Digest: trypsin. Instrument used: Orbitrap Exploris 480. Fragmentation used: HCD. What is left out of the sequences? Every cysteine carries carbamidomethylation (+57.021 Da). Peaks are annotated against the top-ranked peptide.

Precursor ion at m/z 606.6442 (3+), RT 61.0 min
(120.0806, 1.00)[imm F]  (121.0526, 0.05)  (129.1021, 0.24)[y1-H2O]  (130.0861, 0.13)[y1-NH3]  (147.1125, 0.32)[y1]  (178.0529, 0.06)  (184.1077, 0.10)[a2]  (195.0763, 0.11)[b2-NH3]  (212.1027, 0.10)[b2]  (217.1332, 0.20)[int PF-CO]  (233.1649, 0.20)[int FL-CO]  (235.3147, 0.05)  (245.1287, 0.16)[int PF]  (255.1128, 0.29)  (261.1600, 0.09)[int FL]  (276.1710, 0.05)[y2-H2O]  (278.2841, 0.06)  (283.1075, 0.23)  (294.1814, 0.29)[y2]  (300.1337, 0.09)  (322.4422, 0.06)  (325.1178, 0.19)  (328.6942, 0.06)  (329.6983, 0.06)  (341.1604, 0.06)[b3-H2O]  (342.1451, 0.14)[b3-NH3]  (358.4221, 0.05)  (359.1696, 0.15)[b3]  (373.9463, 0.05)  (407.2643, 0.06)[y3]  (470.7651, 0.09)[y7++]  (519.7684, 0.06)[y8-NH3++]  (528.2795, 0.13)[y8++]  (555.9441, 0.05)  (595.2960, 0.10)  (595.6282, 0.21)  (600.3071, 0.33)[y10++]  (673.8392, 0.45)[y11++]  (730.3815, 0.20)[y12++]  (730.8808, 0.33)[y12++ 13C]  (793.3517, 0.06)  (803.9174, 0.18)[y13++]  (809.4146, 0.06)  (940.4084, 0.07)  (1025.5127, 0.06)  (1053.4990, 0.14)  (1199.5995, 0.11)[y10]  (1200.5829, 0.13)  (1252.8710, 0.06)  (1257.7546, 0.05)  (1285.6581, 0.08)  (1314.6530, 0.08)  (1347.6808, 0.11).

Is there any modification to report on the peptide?
Affirmative: deamidation on N8.

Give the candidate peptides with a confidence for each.
NPFLFGSN[Deamidated]RFETLFK
Assignment confidence: 98%

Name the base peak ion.
Ion: imm F. m/z: 120.0806. Corresponds to the immonium ion of phenylalanine.

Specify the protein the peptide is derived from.
Beta-conglycinin alpha subunit 1 (CG-3, P0DO16, Glycine max), residues 194 to 208 (shared; other genes: 4).

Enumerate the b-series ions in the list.
b2 and b3.